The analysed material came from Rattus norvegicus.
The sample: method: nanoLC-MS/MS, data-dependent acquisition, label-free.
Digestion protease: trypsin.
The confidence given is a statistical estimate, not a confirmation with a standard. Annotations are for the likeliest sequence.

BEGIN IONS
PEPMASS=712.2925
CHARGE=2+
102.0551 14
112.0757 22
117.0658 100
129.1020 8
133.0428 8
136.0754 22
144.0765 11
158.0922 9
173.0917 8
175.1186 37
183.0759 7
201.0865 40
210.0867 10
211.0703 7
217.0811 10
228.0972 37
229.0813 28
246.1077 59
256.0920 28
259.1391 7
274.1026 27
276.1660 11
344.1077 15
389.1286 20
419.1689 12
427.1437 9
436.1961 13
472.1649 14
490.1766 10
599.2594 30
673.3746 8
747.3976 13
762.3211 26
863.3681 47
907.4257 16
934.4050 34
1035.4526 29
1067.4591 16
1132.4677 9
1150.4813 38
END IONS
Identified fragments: 175.1186 y1, 276.1660 y2, 436.1961 y3, 599.2594 y4, 762.3211 y5, 863.3681 y6, 934.4050 y7, 1035.4526 y8, 1150.4813 y9, 274.1026 b2, 389.1286 b3, 490.1766 b4, 158.0922 y1-NH3, 259.1391 y2-NH3, 419.1689 y3-NH3, 1132.4677 y9-H2O, 256.0920 b2-H2O, 472.1649 b4-H2O, 117.0658 a1, 246.1077 a2, 173.0917 int TA, 217.0811 int DT, 102.0551 E immonium, 133.0428 C(cam) immonium, 136.0754 Y immonium
Proposed peptide: [+57.0215]-SEDTATYYC[+57.0215]TR
Probability correct: 0.60
Competing matches: SE[+57.0215]DTATYYC[+57.0215]TR [0.10]; something unlisted [0.30]